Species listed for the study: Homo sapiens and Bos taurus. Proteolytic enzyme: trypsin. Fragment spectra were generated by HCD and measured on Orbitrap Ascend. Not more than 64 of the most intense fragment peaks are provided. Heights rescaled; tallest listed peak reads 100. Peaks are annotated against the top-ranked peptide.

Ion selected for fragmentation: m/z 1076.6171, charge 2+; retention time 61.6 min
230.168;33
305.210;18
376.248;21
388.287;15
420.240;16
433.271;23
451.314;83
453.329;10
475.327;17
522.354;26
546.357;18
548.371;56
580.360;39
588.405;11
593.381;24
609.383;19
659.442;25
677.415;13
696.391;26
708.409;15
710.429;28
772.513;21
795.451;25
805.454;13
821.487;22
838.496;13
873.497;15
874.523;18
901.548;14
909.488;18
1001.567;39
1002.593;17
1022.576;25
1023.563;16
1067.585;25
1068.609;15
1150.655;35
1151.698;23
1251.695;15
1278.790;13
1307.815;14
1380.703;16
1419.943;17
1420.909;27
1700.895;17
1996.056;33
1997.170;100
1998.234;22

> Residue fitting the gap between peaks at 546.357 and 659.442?
Peak-to-peak difference 113.085; matches leucine or isoleucine (L/I), residue mass 113.084.

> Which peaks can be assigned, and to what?
451.31 [y1], 522.35 [y2], 795.45 [y12-NH3(2+)], 659.44 [b3], 593.38 [y3], 433.27 [b1], 821.49 [y5], 772.51 [b4], 546.36 [b2], 305.21 [intact tag], 1380.70 [y10], 1251.70 [y9], 708.41 [y4], 901.55 [b5]

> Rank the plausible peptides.
[TMTpro]-QLLLESQSQLDAAK[TMTpro]
Probability correct: 99%

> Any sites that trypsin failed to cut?
No missed sites.